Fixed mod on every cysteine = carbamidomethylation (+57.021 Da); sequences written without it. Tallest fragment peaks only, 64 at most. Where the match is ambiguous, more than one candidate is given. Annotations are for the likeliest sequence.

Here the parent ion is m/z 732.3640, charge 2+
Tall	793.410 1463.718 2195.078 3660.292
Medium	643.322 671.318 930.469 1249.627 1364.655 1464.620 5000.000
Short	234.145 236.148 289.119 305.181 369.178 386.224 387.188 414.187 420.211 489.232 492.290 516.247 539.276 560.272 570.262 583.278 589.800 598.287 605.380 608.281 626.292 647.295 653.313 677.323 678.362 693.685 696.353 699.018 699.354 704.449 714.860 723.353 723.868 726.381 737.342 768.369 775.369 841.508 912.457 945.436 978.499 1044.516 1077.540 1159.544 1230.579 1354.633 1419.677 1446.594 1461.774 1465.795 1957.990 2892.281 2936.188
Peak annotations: 234.145 [y2]; 305.181 [y3]; 369.178 [b4-H2O]; 387.188 [b4]; 420.211 [y4]; 489.232 [int(PLYD)]; 516.247 [b5-H2O]; 539.276 [y9^2]; 560.272 [int(PLYDA)]; 583.278 [y5]; 589.800 [y10^2]; 643.322 [a6]; 653.313 [b6-H2O]; 671.318 [b6]; 696.353 [y6]; 723.353 [precursor-H2O^2]; 768.369 [b7]; 793.410 [y7]; 912.457 [y8-H2O]; 930.469 [y8]; 1044.516 [b9]; 1077.540 [y9]; 1159.544 [b10]; 1230.579 [b11]; 1249.627 [y11]; 1364.655 [y12]; 1463.718 [precursor]
Putative IDs: {"VDATFHPLYDASK": "high"}
Elemental formula: C67H98N16O21 | Intensity explained: 58% | Bond coverage: 11 of 12 | Measured neutral mass: 1462.713 Da

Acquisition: Source organism: Adineta vaga. The sample: material: whole animal soluble protein extract. Proteins were digested with trypsin. Source instrument: timsTOF Pro.